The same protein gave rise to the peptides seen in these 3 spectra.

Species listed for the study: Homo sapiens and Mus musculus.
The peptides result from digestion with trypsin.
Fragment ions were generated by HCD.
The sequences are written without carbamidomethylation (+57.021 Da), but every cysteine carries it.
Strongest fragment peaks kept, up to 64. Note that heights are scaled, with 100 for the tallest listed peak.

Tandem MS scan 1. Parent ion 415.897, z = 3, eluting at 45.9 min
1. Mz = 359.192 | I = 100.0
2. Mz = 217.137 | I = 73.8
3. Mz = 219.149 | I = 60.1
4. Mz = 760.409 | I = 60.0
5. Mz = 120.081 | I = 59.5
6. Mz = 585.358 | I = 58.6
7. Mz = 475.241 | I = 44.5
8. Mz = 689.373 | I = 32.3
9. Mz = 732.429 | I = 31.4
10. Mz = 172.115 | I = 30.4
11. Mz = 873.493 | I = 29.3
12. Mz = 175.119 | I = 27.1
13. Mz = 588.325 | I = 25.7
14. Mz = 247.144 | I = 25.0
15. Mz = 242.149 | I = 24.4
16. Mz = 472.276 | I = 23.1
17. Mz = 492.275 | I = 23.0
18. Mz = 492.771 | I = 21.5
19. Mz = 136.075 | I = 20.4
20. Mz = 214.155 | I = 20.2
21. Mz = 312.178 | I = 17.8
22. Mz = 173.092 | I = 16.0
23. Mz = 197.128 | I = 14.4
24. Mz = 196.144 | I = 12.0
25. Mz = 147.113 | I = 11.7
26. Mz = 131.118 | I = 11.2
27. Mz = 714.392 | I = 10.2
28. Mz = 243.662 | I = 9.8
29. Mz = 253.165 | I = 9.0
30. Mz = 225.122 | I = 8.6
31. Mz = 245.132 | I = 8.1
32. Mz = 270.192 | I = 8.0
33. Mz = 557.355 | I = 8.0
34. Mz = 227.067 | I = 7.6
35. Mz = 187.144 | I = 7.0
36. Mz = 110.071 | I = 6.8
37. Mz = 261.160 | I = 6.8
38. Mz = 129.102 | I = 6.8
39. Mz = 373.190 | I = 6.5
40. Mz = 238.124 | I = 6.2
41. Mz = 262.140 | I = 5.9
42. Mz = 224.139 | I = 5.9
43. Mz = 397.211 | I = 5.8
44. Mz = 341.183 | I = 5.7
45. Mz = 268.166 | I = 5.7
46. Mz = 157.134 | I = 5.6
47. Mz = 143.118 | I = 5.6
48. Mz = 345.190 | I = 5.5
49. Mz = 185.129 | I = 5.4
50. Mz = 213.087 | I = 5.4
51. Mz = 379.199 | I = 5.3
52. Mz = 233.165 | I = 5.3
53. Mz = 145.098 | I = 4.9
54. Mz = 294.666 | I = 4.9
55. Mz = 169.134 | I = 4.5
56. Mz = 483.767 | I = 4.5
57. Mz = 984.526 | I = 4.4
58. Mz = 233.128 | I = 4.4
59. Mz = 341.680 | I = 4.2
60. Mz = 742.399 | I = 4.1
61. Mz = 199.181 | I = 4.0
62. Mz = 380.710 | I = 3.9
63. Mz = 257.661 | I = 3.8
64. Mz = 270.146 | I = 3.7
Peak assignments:
  175.119 y1
  312.178 y2
  475.241 y3
  238.124 y3^2
  588.325 y4
  294.666 y4^2
  689.373 y5
  345.190 y5^2
  760.409 y6
  380.710 y6^2
  873.493 y7
  245.132 b2
  373.190 b3
  742.399 y6-H2O
  984.526 y8-NH3
  492.275 y8-H2O^2
  492.771 y8-NH3^2
  217.137 a2
  110.071 H immonium
  136.075 Y immonium
Candidate: MLQLATLYHR (99%)
Likely interfering peptide: VFLLPDK/2 at m/z 416.25, with y1 147.113, b2 247.144, y2 262.140, y3 359.192, y4 472.276, y5 585.358, y6 732.429

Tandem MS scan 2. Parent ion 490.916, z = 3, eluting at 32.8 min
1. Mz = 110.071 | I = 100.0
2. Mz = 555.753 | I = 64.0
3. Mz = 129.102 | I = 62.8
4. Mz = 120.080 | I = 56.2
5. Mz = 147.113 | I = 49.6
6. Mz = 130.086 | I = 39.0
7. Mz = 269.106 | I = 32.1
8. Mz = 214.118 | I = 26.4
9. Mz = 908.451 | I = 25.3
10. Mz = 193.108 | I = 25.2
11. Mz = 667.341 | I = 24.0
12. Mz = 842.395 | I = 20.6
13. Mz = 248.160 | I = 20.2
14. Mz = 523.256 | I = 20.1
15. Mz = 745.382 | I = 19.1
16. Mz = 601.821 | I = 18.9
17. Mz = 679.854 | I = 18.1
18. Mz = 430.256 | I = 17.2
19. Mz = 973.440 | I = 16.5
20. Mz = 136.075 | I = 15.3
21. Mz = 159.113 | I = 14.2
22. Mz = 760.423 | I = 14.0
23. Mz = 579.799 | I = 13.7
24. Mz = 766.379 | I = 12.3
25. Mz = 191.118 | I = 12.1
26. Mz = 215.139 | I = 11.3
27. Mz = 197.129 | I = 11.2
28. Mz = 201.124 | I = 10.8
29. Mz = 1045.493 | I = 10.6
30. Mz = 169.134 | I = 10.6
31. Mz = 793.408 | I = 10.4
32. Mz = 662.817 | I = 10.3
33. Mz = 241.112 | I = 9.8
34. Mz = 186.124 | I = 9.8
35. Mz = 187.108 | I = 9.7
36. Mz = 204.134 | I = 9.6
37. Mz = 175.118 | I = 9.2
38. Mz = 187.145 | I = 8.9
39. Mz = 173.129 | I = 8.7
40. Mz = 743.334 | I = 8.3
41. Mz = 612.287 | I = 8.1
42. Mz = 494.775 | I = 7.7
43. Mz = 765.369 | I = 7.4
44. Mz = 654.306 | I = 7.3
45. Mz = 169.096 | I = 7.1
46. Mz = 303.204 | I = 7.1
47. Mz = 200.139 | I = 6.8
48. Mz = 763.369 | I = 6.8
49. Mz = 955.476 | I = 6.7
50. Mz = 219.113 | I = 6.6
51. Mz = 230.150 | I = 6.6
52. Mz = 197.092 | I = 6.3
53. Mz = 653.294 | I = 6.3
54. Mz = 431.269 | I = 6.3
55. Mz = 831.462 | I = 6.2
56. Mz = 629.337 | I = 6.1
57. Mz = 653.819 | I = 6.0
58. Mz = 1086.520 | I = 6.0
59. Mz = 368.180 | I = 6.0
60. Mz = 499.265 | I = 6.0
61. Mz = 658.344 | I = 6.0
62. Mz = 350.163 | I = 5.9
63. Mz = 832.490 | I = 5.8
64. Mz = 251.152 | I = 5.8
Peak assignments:
  147.113 y1
  248.160 y2
  430.256 y7^2
  494.775 y8^2
  601.821 y10^2
  667.341 y11^2
  269.106 b2
  555.753 b9^2
  612.287 b10^2
  662.817 b11^2
  129.102 y1-H2O
  130.086 y1-NH3
  230.150 y2-H2O
  658.344 y11-H2O^2
  350.163 b3-H2O
  653.819 b11-H2O^2
  654.306 b11-NH3^2
  241.112 a2
  187.145 IT-CO internal
  197.129 IT-H2O internal
  215.139 IT internal
  499.265 IRND internal
  110.071 H immonium
Candidate: HMVDEIRNDITK (99%)

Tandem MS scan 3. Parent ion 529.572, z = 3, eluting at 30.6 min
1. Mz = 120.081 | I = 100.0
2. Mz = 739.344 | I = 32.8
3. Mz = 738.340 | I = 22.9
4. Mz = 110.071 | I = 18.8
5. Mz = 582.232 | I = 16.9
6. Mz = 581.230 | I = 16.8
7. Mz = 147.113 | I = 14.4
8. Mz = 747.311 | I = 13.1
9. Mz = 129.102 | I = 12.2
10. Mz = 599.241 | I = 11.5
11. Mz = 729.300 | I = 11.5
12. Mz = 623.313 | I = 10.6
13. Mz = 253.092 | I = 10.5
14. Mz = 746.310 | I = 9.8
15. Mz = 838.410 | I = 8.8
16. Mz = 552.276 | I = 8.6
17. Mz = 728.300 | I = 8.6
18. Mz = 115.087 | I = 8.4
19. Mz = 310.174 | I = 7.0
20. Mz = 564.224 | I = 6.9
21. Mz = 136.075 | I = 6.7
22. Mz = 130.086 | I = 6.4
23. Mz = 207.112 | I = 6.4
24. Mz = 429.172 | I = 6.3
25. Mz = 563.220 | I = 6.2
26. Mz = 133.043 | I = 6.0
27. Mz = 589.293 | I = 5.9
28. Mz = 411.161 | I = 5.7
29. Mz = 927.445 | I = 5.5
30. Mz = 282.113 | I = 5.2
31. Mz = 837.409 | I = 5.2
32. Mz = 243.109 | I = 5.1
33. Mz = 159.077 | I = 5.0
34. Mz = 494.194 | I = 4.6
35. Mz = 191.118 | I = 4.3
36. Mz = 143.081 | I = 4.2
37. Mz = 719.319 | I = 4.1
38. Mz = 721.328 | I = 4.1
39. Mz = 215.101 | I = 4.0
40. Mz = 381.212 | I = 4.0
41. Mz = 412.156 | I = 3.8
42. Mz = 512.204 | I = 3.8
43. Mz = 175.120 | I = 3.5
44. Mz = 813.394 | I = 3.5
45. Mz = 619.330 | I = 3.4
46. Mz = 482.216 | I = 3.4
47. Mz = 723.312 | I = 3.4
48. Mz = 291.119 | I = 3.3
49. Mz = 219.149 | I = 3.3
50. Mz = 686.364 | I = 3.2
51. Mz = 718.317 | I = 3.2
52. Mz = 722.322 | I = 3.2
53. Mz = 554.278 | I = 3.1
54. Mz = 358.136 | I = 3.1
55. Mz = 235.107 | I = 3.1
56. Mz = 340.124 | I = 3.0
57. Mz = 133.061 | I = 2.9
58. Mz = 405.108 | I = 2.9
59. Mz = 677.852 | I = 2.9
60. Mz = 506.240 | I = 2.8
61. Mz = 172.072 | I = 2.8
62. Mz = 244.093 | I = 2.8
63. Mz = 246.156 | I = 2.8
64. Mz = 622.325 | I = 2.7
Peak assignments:
  175.120 y1
  246.156 y2
  506.240 y4
  619.330 y5
  813.394 y7
  927.445 y8
  482.216 y12^3
  143.081 b2
  739.344 y6-NH3
  115.087 a2
  110.071 H immonium
  133.043 C(cam) immonium
Candidate: AACDEINGHLMEAR (99%)

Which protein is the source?
Nesprin-1 (Syne1, Q6ZWR6, Mus musculus).